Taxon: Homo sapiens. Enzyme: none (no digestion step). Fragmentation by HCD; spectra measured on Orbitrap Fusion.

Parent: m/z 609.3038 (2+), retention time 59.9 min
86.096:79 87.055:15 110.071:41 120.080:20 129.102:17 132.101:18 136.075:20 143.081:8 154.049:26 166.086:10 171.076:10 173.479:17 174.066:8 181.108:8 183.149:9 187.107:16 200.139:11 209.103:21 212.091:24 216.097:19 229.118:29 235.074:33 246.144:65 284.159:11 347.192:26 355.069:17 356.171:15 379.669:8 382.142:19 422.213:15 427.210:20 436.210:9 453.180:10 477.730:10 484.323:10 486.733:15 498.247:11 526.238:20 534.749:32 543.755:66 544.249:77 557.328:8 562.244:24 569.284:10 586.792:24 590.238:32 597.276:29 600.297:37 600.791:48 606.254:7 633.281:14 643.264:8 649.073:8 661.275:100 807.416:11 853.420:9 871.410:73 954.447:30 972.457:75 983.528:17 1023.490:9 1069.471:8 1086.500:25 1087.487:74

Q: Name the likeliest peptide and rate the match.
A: SM(ox)FAHAPLTNI
Conf.: 0.99

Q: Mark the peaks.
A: 86.096 is L/I immonium, 87.055 is N immonium, 110.071 is H immonium, 120.080 is F immonium, 132.101 is y1, 171.076 is b2-CH4SO, 181.108 is internal-AH-CO, 209.103 is internal-AH, 216.097 is internal-TN, 229.118 is y2-NH3, 235.074 is b2, 246.144 is y2, 347.192 is y3, 356.171 is internal-FAH, 379.669 is b7 2+, 382.142 is b3, 427.210 is internal-FAHA, 436.210 is b8 2+, 453.180 is b4, 477.730 is b9-H2O 2+, 486.733 is b9 2+, 526.238 is b5-CH4SO, 534.749 is b10-H2O 2+, 543.755 is b10 2+, 557.328 is y5, 562.244 is a5, 590.238 is b5, 597.276 is b6-CH4SO, 600.297 is prec-H2O 2+, 600.791 is prec-NH3 2+, 633.281 is a6, 643.264 is b6-H2O, 661.275 is b6, 807.416 is b8-CH4SO, 871.410 is b8, 954.447 is b9-H2O, 972.457 is b9, 983.528 is y9, 1069.471 is b10-NH3, 1086.500 is b10

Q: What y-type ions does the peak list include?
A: y1, y2, y3, y5 and y9.

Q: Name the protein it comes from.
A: Ribonuclease 3 (DROSHA, Q9NRR4), residues 605 to 615.

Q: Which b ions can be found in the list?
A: b2, b3, b4, b5, b6, b7, b8, b9 and b10.

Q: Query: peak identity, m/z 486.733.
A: m/z 486.733, ion b9 2+, the first 9 residues (SMFAHAPLT), charge 2+.